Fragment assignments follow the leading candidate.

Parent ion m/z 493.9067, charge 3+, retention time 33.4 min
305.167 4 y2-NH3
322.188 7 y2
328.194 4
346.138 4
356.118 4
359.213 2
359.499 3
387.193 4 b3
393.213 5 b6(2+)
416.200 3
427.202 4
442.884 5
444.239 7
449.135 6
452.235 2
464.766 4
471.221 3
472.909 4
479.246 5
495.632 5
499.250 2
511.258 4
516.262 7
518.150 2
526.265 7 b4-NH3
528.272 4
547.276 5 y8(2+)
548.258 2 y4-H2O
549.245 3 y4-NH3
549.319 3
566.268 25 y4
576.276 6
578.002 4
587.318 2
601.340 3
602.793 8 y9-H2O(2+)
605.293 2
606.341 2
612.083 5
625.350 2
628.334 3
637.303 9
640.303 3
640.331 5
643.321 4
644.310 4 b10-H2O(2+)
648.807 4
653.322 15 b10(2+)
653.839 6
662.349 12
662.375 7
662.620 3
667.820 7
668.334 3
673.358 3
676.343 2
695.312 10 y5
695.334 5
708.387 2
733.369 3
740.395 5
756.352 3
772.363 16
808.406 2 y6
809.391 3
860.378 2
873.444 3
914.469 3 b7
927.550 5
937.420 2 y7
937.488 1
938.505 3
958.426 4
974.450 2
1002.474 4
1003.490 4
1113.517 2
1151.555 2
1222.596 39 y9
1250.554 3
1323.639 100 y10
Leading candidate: (cam)-VTERELEDEFR (confidence 35%); VTE(cam)RELEDEFR (confidence 25%)
Neutral mass: 1478.698 Da

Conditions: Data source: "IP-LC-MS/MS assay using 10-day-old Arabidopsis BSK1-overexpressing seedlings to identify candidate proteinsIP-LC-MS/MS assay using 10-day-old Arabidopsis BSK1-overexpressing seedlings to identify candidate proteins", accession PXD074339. The sample analysed here came from Arabidopsis thaliana. Sample details: material: seedlings; time: 10 days; extract: anti-GFP immunoprecipitation. Peptides were produced with trypsin as the protease. The peptide ions were fragmented by CID; the mass spectrometer was timsTOF Pro.